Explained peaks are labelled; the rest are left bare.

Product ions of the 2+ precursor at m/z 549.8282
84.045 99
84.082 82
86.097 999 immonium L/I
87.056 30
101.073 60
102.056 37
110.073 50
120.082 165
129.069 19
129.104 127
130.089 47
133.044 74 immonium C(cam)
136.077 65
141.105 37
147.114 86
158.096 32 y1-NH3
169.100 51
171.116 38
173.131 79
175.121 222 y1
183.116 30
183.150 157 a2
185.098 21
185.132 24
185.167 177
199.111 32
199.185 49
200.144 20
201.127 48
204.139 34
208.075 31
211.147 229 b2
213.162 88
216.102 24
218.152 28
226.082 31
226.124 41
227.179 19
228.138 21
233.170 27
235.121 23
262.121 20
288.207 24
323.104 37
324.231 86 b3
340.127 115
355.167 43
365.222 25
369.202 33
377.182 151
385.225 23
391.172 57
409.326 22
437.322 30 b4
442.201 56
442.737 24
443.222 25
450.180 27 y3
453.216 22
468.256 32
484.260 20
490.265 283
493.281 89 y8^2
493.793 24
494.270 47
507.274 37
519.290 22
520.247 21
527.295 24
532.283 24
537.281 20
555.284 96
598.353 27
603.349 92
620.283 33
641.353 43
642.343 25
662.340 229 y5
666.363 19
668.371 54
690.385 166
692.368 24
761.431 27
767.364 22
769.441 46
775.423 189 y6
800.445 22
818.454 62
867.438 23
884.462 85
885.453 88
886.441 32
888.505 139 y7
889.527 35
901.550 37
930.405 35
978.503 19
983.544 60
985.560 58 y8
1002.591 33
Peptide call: LPLIIVC[+57.0215]DR, 99%
Molecular formula: C49H87N13O13S | Calculated monoisotopic mass: 1097.6267 Da | Precursor error: +13.8 ppm | Share of listed intensity explained: 37% | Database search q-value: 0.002 | Precursor neutral mass: 1097.642 Da | Termini: one end was not made by the enzyme | Residues whose order the peaks leave open: I5-V6, C7-D8

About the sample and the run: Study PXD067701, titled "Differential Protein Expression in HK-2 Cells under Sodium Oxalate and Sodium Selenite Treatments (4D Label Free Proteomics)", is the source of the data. The sample is from Homo sapiens. Digestion of the proteins employed trypsin. Precursors were fragmented using HCD; instrument: Q Exactive.